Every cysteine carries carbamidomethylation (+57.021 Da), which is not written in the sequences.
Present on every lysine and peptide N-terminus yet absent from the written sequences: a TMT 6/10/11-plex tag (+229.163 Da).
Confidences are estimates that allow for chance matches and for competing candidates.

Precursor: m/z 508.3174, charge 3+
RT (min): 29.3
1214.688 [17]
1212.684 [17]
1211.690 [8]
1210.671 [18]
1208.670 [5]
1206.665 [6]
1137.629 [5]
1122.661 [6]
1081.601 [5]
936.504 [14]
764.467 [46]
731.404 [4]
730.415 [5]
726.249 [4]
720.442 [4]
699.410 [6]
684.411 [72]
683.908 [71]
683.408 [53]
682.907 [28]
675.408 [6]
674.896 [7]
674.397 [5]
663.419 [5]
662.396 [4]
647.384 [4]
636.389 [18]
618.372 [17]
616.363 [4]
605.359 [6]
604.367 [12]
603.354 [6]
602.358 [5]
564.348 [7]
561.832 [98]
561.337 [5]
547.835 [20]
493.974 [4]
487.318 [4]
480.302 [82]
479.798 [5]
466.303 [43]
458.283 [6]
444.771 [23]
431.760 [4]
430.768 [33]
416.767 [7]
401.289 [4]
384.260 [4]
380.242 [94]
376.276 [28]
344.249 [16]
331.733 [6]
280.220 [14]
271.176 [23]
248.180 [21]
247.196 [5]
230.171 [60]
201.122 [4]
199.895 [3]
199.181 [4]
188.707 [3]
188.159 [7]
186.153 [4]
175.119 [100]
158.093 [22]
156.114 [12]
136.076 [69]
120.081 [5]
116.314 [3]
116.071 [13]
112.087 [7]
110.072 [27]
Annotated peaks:
immonium R-NH3 112.087
immonium Y 136.076
y(1)-NH3 158.093
y(1) 175.119
int. TV 201.122
intact tag 230.171
y(2)-NH3 271.176
b(3)++ 380.242
y(3)-NH3 384.260
y(3) 401.289
b(4)++ 430.768
b(5)++ 480.302
b(6)++ 561.832
y(4) 564.348
b(7)++ 618.372
y(5) 663.419
y(6) 764.467
y(8) 936.504
b(6) 1122.661
Candidate: KGDTVYILR
Reliability: high
Other candidates: nothing close
PTMs: only the fixed ones
Monoisotopic mass: 1521.9285 Da
Explained intensity: 50%
Bonds covered: 7 of 8
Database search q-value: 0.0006
Protein's organism: Homo sapiens
Neutral mass: 1521.930 Da

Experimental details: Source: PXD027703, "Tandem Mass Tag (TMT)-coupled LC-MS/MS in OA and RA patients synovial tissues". Sample source (organism): Homo sapiens. Sample conditions: run type: fraction series; material: synovial tissue; mixed groups: rheumatoid arthritis pools and osteoarthritis pools; extract: high pH reversed-phase peptide fraction. The peptides result from digestion with trypsin. MS instrument: Q Exactive | fragmentation: HCD.